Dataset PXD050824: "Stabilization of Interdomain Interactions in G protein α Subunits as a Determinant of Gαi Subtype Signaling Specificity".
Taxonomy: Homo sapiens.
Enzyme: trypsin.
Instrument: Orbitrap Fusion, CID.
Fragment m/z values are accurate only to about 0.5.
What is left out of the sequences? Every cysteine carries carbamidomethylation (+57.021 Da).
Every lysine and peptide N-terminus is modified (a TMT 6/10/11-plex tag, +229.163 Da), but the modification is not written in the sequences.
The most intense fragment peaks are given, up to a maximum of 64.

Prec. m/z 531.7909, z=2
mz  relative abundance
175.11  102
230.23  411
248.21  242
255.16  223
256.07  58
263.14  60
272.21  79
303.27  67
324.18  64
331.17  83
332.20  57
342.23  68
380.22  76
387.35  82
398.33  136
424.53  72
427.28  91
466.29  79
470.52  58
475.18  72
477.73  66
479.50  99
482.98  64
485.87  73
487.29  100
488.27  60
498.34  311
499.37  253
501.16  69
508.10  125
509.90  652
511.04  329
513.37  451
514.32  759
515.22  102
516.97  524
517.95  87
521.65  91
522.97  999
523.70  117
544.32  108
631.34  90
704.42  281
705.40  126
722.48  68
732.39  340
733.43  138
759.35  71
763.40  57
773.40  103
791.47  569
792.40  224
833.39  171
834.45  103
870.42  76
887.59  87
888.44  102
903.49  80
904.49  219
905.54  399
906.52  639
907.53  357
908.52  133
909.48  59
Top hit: TGSTQSPR
Reliability: confident, 98%
Other contenders: nothing close
Modified residues: only the fixed ones; Monoisotopic mass: 1061.5668 Da; Precursor mass error: +0.4 ppm; Intensity explained: 31%; Backbone bonds with an ion: 6 of 7; Taxon: Homo sapiens; Residues the ladder does not order: G2-S3
Fragment assignments: y1 (175.11), y2 (272.21), y4 (487.29), y7 (732.39), b1 (331.17), b3 (475.18), b5 (704.42), b6 (791.47), b7 (888.44), y2-NH3 (255.16), y3-NH3 (342.23), b6-H2O (773.40), b7-H2O (870.42), a1 (303.27), a6 (763.40), precursor-H2O²⁺ (522.97), b5+i (705.40), y7+i (733.43), b6+i (792.40)